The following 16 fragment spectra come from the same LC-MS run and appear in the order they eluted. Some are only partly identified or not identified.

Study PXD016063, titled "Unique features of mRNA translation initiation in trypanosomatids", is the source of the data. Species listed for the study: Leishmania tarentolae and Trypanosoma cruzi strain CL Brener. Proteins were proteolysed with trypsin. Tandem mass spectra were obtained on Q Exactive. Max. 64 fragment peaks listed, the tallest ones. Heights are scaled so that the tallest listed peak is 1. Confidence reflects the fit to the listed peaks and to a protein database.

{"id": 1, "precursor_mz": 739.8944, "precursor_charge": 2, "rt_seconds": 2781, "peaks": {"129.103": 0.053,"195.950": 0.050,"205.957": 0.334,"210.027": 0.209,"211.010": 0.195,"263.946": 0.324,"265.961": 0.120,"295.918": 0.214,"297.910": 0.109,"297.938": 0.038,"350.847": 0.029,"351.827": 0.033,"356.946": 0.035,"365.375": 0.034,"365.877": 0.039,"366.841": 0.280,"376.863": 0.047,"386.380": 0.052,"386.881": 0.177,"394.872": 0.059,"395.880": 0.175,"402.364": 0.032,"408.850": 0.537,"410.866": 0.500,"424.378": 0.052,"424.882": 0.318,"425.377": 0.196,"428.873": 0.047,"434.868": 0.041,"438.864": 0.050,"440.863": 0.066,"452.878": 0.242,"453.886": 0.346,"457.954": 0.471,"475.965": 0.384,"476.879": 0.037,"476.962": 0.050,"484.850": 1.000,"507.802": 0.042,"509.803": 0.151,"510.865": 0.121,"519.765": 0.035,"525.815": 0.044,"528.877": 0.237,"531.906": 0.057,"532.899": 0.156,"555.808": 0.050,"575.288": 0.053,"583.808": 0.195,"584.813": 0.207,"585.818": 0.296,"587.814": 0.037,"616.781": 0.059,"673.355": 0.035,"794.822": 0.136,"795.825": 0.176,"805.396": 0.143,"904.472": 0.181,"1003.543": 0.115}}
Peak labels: y6 (575.288), b7 (673.355), y8 (805.396), y9 (904.472), y10 (1003.543)
Candidates, best first:
- SSN[+0.9840]GKVVMVTGGANR picked at isotope +1, 25%
- SSNGKVVMVTGGANR picked at isotope +2, 15%
Either deamidation, or the instrument picked a heavier isotope.
Observed mass: 1477.774 Da (M+1 peak)

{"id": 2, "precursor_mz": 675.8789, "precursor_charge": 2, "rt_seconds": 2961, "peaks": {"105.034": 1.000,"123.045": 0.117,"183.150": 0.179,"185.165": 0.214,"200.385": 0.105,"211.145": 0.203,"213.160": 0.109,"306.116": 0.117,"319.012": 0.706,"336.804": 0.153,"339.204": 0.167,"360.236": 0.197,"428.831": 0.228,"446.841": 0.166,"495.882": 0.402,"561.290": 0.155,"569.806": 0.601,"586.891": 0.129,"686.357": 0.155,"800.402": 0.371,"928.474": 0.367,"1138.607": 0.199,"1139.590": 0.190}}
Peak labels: a2 (185.165), b2 (213.160), PLQ internal (339.204), y3 (360.236), y10-NH3 2+ (561.290), y10 2+ (569.806), y6 (686.357), y7 (800.402), y8 (928.474), y10 (1138.607)
Candidates, best first:
- VLPLQNPNN[+0.9840]GKR, 85%
Formula: C58H99N19O18
Bonds covered: 5 of 11
Observed mass: 1349.743 Da
Stretches of unproven order: V1-L2, P3-L4, P7-N9, G10-R12

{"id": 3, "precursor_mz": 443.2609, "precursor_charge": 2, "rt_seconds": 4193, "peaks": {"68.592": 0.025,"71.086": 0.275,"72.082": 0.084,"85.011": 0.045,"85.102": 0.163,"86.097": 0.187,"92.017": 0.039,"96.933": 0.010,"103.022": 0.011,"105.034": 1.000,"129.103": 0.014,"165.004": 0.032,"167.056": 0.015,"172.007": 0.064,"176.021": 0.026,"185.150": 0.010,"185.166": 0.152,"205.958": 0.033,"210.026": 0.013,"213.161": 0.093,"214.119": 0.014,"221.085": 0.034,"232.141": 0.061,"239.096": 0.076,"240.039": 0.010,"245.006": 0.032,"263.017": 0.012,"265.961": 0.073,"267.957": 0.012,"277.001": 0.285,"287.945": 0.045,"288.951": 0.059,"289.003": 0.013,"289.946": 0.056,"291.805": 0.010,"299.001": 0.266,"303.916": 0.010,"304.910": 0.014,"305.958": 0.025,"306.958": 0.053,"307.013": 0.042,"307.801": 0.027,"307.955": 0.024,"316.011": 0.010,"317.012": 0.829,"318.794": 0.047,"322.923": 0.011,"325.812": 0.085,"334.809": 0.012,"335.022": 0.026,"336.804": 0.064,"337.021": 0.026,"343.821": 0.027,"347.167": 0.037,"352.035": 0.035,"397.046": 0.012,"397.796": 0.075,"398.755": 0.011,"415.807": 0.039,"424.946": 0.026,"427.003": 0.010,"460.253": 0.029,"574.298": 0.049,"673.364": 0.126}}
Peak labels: imm(V) (72.082), imm(L/I) (86.097), a2 (185.166), b2 (213.161), y2 (232.141), y3 (347.167), y4 (460.253), y5 (574.298), y6 (673.364)
Candidates, best first:
- IVVNLN[+0.9840]GR, 80%
Observed mass: 884.507 Da

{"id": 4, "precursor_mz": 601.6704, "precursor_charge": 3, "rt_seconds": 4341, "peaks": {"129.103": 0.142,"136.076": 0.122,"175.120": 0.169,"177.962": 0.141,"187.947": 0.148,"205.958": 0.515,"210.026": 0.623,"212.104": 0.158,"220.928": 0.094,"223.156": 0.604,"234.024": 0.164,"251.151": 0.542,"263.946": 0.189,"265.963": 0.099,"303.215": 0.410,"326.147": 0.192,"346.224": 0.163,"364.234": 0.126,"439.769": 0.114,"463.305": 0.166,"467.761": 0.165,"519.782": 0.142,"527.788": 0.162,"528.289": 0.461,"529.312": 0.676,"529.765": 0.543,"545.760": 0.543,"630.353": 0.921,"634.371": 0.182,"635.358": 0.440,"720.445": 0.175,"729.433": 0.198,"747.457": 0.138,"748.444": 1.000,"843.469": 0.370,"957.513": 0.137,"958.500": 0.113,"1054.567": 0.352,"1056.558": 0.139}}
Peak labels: y1 (175.120), PN internal (212.104), a2 (223.156), b2 (251.151), y2 (303.215), PNN internal (326.147), b3-H2O (346.224), b3 (364.234), b4 (463.305), y9 2+ (527.788), b10-H2O 2+ (528.289), y4 (529.312), y5 (630.353), b6 (635.358), a7 (720.445), y6 (729.433), b7 (748.444), y7 (843.469), y8 (957.513), y9 (1054.567), b10-NH3 (1056.558)
Candidates, best first:
- HIIVN[+0.9840]GLPNNVTPEKR picked at isotope +1, 90%
Formula: C79H132N24O24
Bonds covered: 12 of 15
Observed mass: 1801.989 Da (M+1 peak)
Stretches of unproven order: H1-I2, N5-G6, P13-E14

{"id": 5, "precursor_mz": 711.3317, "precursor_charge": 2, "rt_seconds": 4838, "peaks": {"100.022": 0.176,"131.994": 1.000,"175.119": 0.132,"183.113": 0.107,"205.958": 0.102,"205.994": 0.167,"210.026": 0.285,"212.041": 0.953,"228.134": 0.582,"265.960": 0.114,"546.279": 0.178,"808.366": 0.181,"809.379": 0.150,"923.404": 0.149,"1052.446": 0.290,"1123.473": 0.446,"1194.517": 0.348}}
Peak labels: y1 (175.119), b3 (228.134), y4 (546.279), y6 (808.366), y7 (923.404), y8 (1052.446), y9 (1123.473), y10 (1194.517)
Candidates, best first:
- GAVAAEDFDSFHR, 99%
Formula: C62H88N18O21
Bonds covered: 7 of 12
Observed mass: 1420.649 Da
Stretches of unproven order: G1-V3, F8-D9, S10-H12

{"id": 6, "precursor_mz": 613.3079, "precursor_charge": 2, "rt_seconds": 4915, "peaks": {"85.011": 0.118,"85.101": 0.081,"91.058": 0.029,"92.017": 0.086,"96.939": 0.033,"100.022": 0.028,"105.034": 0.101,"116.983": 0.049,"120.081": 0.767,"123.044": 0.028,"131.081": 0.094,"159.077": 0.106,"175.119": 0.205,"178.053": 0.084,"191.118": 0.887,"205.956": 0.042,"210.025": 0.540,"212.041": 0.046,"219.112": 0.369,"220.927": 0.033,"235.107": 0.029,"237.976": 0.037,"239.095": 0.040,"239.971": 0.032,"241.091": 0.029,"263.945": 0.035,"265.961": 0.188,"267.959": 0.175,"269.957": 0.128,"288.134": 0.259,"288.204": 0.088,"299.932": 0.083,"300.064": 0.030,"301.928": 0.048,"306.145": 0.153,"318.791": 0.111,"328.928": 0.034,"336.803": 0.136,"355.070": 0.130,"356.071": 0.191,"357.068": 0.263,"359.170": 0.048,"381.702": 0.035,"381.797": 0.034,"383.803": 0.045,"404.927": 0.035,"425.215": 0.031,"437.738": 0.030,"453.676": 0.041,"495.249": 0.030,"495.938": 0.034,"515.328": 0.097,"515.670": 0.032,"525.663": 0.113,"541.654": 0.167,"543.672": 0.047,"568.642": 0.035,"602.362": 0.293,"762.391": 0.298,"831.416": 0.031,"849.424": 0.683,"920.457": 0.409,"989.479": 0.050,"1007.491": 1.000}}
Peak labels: imm(F) (120.081), SA-CO internal (131.081), SA internal (159.077), y1 (175.119), a2 (191.118), b2 (219.112), FS internal (235.107), b3-H2O (288.134), y2 (288.204), b3 (306.145), b4-H2O (359.170), y6 2+ (381.702), y7 2+ (425.215), y9-H2O 2+ (495.249), y4 (515.328), y5 (602.362), y6 (762.391), y7-H2O (831.416), y7 (849.424), y8 (920.457), y9-H2O (989.479), y9 (1007.491)
Candidates, best first:
- AFSASC[+57.0215]SNLLR, 99%
Formula: C51H84N16O17S
Bonds covered: 8 of 10
Observed mass: 1224.601 Da
Stretches of unproven order: A1-F2, N8-L9

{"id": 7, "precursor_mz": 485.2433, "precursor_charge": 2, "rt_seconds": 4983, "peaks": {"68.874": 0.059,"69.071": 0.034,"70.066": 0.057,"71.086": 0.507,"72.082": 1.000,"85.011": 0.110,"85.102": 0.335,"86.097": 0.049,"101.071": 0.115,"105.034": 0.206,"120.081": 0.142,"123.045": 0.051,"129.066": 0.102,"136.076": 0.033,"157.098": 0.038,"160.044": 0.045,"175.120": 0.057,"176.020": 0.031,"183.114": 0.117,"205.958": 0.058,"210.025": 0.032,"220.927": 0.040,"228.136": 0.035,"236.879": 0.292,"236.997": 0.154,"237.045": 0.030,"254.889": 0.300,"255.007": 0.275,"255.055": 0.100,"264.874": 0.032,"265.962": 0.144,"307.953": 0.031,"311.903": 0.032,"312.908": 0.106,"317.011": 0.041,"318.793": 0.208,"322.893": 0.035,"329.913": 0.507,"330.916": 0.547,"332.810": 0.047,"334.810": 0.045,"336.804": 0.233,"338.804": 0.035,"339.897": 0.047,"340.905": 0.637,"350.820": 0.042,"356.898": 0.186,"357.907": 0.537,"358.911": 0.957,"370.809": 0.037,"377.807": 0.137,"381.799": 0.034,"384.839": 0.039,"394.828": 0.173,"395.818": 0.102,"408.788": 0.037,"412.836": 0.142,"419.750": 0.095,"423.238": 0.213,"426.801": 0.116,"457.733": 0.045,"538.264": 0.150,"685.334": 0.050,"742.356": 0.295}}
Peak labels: imm(V) (72.082), a2 (101.071), imm(F) (120.081), b2 (129.066), y1 (175.120), b3 (228.136), y3 (423.238), y4 (538.264), y5 (685.334), y6 (742.356)
Candidates, best first:
- GAVGFN[+0.9840]TFR, 85%
Formula: C44H64N12O13
Bonds covered: 6 of 8
Observed mass: 968.472 Da
Stretches of unproven order: G1-A2, T7-F8

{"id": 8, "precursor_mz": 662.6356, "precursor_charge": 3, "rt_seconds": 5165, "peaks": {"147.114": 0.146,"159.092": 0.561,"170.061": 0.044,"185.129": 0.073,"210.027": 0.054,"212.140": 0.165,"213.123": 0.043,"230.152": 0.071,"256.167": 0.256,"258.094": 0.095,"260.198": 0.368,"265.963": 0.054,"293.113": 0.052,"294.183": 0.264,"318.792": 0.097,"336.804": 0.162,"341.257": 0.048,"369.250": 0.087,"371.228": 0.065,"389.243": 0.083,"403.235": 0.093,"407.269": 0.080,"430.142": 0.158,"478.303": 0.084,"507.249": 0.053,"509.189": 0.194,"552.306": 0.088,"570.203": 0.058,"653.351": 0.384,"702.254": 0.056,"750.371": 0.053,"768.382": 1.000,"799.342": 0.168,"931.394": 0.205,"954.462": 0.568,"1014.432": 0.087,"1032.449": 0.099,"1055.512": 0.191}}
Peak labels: y1 (147.114), imm(W) (159.092), b2-H2O (212.140), b2-NH3 (213.123), b2 (230.152), PC[+57.0215] internal (258.094), y2 (260.198), YE internal (293.113), y3-H2O (371.228), y3 (389.243), PC[+57.0215]GN[+0.9840] internal (430.142), TYEL internal (507.249), DTYE internal (509.189), y4 (552.306), y5 (653.351), y6-H2O (750.371), y6 (768.382), b14 2+ (799.342), b9 (931.394), y7 (954.462), b10-H2O (1014.432), b10 (1032.449), y8 (1055.512)
Candidates, best first:
- KTPC[+57.0215]GN[+0.9840]GTNTWDTYELK, 80%
- KTPC[+57.0215]GNGTN[+0.9840]TWDTYELK, 10%
Same sequence; the site is what is uncertain.
Protein: Small ribosomal subunit protein uS10 (Tc00.1047053508475.10, Q4D6H7)
Protein positions: 64-80
Protein's organism: Trypanosoma cruzi
Observed mass: 1984.885 Da

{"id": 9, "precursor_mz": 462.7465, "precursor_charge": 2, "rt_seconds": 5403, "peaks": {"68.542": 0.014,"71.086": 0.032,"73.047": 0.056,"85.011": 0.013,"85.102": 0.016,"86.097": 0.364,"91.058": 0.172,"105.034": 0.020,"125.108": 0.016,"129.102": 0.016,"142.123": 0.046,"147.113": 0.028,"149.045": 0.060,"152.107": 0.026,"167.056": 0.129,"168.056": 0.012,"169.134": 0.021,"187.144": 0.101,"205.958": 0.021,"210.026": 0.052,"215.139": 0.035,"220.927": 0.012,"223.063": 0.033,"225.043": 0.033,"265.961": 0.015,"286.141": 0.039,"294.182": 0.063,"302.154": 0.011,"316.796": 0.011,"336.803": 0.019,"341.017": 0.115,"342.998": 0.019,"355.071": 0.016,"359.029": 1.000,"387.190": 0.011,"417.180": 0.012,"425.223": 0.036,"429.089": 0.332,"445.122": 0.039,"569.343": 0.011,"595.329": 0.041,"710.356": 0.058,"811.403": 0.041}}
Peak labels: imm(L/I) (86.097), y1-H2O (129.102), y1 (147.113), a2 (187.144), b2 (215.139), N[+0.9840]GL internal (286.141), y2 (294.182), GLM internal (302.154), b4 (387.190), N[+0.9840]GLM internal (417.180), y3 (425.223), y5 (595.329), y6 (710.356), y7 (811.403)
Candidates, best first:
- LTN[+0.9840]GLMFK, 95%
Formula: C42H69N9O12S
Bonds covered: 7 of 7
Observed mass: 923.478 Da
Stretches of unproven order: none

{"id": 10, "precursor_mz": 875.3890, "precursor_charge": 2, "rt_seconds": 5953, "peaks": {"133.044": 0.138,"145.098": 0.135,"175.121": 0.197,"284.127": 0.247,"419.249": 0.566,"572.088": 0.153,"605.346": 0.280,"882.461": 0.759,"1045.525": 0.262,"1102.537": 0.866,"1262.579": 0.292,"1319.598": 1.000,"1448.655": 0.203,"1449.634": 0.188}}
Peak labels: imm(C(cam)) (133.044), a2 (145.098), y1 (175.121), b3-H2O (284.127), y3 (419.249), y5 (605.346), y7 (882.461), y8 (1045.525), y9 (1102.537), y10 (1262.579), y11 (1319.598), y12 (1448.655)
Candidates, best first:
- ATEEGC[+57.0215]GYNYSVMLR, 99%
Formula: C73H112N20O26S2
Bonds covered: 9 of 14
Protein: Translation initiation factor, putative (Tc00.1047053503955.70, Q4DH88)
Protein positions: 175-189
Protein's organism: Trypanosoma cruzi
Observed mass: 1748.763 Da
Stretches of unproven order: A1-E3, N9-Y10, S11-V12, M13-L14

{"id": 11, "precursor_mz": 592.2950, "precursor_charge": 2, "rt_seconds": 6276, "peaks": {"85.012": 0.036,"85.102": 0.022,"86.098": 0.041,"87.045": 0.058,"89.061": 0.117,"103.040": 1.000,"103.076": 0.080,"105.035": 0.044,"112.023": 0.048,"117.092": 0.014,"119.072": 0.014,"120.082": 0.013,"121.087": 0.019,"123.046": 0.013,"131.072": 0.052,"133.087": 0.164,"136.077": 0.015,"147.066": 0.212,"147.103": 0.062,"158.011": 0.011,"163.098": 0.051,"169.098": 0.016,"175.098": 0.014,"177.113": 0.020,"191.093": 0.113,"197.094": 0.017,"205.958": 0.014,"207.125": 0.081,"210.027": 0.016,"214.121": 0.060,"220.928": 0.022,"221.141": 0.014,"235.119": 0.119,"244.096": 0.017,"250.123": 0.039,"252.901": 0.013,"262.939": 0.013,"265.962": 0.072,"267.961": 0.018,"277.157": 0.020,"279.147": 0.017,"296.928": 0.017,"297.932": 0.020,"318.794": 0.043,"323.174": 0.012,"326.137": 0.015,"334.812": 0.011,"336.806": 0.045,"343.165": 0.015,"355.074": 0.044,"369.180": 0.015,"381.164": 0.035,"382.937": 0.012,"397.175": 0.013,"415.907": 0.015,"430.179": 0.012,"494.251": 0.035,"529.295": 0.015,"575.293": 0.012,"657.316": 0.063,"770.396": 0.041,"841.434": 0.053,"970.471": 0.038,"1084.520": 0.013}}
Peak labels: imm(L/I) (86.098), imm(Y) (136.077), b2-NH3 (197.094), b2 (214.121), y2 (250.123), b3-NH3 (326.137), b3 (343.165), y3 (381.164), b4-NH3 (397.175), y4 (494.251), y5 (657.316), y6 (770.396), y7 (841.434), y8 (970.471), y9 (1084.520)
Candidates, best first:
- VNEAIYLMCK, 90%
Formula: C52H86N12O15S2
Bonds covered: 8 of 9
Observed mass: 1182.575 Da
Stretches of unproven order: C9-K10

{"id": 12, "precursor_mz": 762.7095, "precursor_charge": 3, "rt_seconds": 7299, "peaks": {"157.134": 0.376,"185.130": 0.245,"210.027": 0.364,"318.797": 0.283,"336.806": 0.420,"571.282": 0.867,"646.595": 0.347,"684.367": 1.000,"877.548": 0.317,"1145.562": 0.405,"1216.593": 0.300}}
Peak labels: a2 (157.134), b2 (185.130), y5 (571.282), y6 (684.367), y10 (1145.562), y11 (1216.593)
Candidates, best first:
- AIIQTANDNEATSC[+57.0215]ILGMAHR, 90%
Formula: C93H156N30O33S2
Bonds covered: 5 of 20
Protein: 2-oxoglutarate dehydrogenase subunit, putative (Tc00.1047053510797.10, Q4CYI3)
Protein positions: 265-285
Protein's organism: Trypanosoma cruzi
Observed mass: 2285.107 Da
Stretches of unproven order: A1-I2, I3-E10, T12-I15, G17-R21

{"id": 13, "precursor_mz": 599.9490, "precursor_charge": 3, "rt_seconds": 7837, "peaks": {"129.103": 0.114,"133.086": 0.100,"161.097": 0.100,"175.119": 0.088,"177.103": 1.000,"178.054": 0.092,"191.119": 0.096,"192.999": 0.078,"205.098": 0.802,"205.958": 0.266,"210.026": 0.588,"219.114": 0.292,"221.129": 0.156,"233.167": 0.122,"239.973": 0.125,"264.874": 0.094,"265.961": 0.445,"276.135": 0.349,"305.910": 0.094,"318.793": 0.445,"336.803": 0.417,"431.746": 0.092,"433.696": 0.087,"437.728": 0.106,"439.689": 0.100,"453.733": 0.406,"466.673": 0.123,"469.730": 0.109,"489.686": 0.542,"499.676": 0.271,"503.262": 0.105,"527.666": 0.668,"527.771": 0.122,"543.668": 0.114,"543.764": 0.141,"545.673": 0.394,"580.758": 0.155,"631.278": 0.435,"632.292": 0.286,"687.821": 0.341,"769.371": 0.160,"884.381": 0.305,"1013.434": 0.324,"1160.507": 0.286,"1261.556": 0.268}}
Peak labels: y1 (175.119), a2 (177.103), FA-CO internal (191.119), b2 (205.098), FA internal (219.114), b3 (276.135), y7-H2O 2+ (433.696), y4 (503.262), y9 2+ (580.758), y10 2+ (631.278), y5 (632.292), y11 2+ (687.821), y6 (769.371), y7 (884.381), y8 (1013.434), y9 (1160.507), y10 (1261.556)
Candidates, best first:
- GFAFITFEDHEQAER picked at isotope +1, 99%
Formula: C81H113N21O26
Bonds covered: 11 of 14
Protein: RRM domain-containing protein (Tc00.1047053508689.20, Q4CUG4)
Protein positions: 229-243
Protein's organism: Trypanosoma cruzi
Observed mass: 1796.825 Da (M+1 peak)
Stretches of unproven order: G1-F2, Q12-E14

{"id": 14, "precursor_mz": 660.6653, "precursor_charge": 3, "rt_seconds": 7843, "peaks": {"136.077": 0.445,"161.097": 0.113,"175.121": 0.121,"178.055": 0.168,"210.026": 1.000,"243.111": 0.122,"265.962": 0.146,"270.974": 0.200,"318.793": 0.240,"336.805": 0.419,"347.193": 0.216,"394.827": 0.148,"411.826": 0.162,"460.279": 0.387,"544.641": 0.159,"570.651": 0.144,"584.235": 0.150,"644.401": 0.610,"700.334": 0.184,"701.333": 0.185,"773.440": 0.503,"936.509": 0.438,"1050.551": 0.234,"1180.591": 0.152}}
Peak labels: imm(Y) (136.077), b2 (243.111), y3 (347.193), y4 (460.279), b6-NH3 (584.235), y6 (644.401), b7 (700.334), b7 isotope (701.333), y7 (773.440), y8 (936.509), y9 (1050.551)
Candidates, best first:
- QNESAAVVENYEAILAEK picked at isotope +2, 90%
Formula: C85H136N22O32
Bonds covered: 8 of 17
Protein: JAB1/MPN/MOV34 metalloenzyme domain-containing protein (Tc00.1047053510089.200, Q4DQZ2)
Protein positions: 258-275
Protein's organism: Trypanosoma cruzi
Observed mass: 1978.974 Da (M+2 peak)
Stretches of unproven order: Q1-N2, E3-V7, V8-E9, A13-I14, A16-K18

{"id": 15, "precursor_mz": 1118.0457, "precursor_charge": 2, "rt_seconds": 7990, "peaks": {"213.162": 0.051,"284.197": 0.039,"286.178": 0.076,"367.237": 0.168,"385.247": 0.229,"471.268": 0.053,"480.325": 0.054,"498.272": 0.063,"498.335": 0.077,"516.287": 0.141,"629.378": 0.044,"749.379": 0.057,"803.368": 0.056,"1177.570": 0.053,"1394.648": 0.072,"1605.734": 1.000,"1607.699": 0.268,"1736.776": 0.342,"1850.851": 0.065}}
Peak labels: b2 (213.162), LTA internal (286.178), b4-H2O (367.237), b4 (385.247), y5 (471.268), b5-H2O (480.325), b5 (498.335), b6 (629.378), y7 (749.379), y15 2+ (803.368), y11 (1177.570), y15 (1605.734), y16 (1736.776)
Candidates, best first:
- VLTAIMPDESEEGIFMAGAPR picked at isotope +1, 90%
Formula: C97H156N24O32S2
Bonds covered: 7 of 20
Observed mass: 2234.077 Da (M+1 peak)
Stretches of unproven order: V1-L2, T3-A4, P7-S10, E11-I14, F15-M16, A17-R21

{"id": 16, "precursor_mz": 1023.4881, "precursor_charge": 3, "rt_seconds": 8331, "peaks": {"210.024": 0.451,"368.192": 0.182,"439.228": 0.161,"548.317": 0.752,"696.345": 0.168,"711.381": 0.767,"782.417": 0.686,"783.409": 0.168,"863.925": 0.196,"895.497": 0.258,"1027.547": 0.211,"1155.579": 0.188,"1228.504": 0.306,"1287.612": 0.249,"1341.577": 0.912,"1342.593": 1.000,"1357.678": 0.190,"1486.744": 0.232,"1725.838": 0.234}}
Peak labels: PAAQ internal (368.192), PAAQA internal (439.228), y4 (548.317), b6 (696.345), y5 (711.381), y6 (782.417), y7 (895.497), y9 (1155.579), b11 (1228.504), b12 (1341.577), y11 (1357.678)
Candidates, best first:
- SIVC[+57.0215]HVADEC[+57.0215]GIPAAQAMEMIAYPLYR picked at isotope +3, 85%
Formula: C133H209N35O40S4
Bonds covered: 9 of 26
Protein: Elongation initiation factor 2 alpha subunit, putative (Tc00.1047053508153.730, Q4E620)
Protein positions: 228-254
Protein's organism: Trypanosoma cruzi
Observed mass: 3067.442 Da (M+3 peak)
Stretches of unproven order: S1-V6, A7-G11, P13-Q16, A17-M18, E19-M20, P24-R27